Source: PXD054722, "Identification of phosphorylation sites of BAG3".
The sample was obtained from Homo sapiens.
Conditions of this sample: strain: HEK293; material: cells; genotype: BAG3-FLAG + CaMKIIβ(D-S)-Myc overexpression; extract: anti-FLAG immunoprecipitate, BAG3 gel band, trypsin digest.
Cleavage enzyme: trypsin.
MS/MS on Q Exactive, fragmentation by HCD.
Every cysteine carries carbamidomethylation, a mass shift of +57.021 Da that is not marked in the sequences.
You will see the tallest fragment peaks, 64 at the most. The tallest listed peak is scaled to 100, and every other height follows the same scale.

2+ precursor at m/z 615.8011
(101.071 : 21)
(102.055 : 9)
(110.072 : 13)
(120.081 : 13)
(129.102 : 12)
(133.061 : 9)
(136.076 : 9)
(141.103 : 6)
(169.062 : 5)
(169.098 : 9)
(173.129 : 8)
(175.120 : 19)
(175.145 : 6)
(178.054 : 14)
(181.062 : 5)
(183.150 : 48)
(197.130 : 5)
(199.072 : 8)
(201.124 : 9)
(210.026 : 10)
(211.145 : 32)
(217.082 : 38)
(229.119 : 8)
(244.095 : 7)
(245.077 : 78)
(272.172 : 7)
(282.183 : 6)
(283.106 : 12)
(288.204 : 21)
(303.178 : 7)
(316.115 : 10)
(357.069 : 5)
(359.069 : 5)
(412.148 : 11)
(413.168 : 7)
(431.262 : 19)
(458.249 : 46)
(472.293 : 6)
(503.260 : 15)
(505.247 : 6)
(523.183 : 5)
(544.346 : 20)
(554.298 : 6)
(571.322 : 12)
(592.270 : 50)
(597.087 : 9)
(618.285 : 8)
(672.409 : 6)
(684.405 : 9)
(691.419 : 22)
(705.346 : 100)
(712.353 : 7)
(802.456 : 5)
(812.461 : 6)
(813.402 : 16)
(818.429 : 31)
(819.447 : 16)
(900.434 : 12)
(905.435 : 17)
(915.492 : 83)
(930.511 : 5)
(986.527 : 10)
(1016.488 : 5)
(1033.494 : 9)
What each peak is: 175.12 (y1+ +R); 592.27 (y5+); 915.49 (y8+ +PII); 458.25 (y8++); 986.53 (y9+ +A); 245.08 (b2+ +DE); 316.12 (b3+ +A); 413.17 (b4+ +P); 217.08 (a2+); 141.10 (int AP-CO); 169.10 (int AP); 173.13 (int IS-CO); 183.15 (int PI-CO); 201.12 (int IS); 211.15 (int PI); 282.18 (int API); 102.06 (E immonium)
Matches:
1. DEAPIISNSER (99%)
Modified residues: none; Molecular formula: C50H83N15O21; Calculated monoisotopic mass: 1229.5888 Da; Mass error: -0.9 ppm; Intensity explained: 44%; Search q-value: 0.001; Protein's organism: Homo sapiens; Observed mass: 1229.588 Da; Order not shown by the fragments: D1-E2, S7-E10